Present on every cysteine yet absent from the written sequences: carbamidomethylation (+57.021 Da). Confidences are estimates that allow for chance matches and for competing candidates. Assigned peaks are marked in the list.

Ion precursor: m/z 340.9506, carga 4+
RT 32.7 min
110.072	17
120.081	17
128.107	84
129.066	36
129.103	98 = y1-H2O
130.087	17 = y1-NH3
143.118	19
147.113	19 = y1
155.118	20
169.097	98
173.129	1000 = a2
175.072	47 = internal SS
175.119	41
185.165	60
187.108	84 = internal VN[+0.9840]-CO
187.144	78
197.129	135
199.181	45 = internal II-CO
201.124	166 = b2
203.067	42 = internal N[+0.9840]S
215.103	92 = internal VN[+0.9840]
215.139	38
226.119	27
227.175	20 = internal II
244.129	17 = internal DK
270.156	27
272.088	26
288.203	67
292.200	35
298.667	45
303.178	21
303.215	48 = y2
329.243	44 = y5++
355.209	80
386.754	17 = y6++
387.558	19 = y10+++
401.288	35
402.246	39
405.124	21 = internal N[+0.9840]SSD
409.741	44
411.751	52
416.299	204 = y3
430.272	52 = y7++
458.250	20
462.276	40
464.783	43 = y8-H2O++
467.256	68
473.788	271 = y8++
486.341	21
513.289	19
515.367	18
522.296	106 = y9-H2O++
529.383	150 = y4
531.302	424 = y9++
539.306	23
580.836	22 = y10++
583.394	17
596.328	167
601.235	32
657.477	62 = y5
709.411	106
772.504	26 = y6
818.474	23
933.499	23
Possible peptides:
1. SLVN[+0.9840]SSDKIIRK [99%]
PTMs: deamidation on N4
Molecular formula: C58H105N17O20
Calculated mass: 1359.7722 Da
Share of listed intensity explained: 65%
Cleavages seen: 10 of 11
Source protein: CMP-N-acetylneuraminate-poly-alpha-2,8-sialyltransferase (ST8SIA4, Q92187)
Organism: Homo sapiens
Stretches of unproven order: S1-L2

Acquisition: Source organism: Homo sapiens. Protein cleavage by trypsin. Which fragmentation method? HCD.